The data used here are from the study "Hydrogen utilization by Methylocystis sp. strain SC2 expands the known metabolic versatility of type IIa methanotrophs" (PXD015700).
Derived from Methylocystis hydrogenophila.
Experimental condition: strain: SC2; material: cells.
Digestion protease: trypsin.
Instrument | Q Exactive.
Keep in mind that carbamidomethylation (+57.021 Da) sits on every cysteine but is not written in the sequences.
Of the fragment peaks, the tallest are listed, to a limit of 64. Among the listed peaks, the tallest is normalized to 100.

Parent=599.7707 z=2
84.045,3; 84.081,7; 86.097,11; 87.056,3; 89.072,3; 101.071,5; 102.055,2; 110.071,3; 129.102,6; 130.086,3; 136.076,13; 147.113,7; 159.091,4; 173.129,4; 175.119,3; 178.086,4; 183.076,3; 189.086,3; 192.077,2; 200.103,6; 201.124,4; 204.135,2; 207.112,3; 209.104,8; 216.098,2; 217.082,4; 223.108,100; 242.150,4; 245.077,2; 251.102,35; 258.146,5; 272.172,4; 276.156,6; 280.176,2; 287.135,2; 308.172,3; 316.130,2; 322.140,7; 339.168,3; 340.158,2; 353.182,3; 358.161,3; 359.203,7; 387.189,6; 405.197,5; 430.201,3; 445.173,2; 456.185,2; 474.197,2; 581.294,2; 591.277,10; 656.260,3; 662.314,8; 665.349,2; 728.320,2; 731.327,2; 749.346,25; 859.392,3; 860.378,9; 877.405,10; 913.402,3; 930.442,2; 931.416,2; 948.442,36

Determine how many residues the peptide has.
10 amino acid residues.

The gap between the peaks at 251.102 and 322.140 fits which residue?
Taking the difference yields 71.038, in agreement with alanine (A), residue mass 71.037.

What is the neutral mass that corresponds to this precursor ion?
By the relation M = (m/z − 1.00728) × 2, M is 1197.527 Da.

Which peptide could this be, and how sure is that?
SYAQSAWEEK
Confidence: confident

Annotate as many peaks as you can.
84.05 is imm. E-H2O; 84.08 is imm. K-NH3; 101.07 is imm. Q; 102.06 is imm. E; 129.10 is y1-H2O+; 130.09 is y1-NH3+; 136.08 is imm. Y; 147.11 is y1+; 159.09 is imm. W; 200.10 is internal AQ; 216.10 is internal QS; 223.11 is a2+; 251.10 is b2+; 258.15 is y2-H2O+; 276.16 is y2+; 287.14 is internal AQS; 316.13 is internal WE; 322.14 is b3+; 387.19 is y3-H2O+; 405.20 is y3+; 430.20 is y7-H2O++; 445.17 is internal WEE; 474.20 is internal SAWE; 591.28 is y4+; 662.31 is y5+; 749.35 is y6+; 859.39 is y7-H2O+; 860.38 is y7-NH3+; 877.41 is y7+; 931.42 is y8-NH3+; 948.44 is y8+

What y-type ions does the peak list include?
y1, y2, y3, y4, y5, y6, y7 and y8.

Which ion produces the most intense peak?
m/z 223.108 = a2+; the first 2 residues (SY), charge 1+, minus CO.

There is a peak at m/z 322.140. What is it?
m/z 322.140, ion b3+, the first 3 residues (SYA), charge 1+.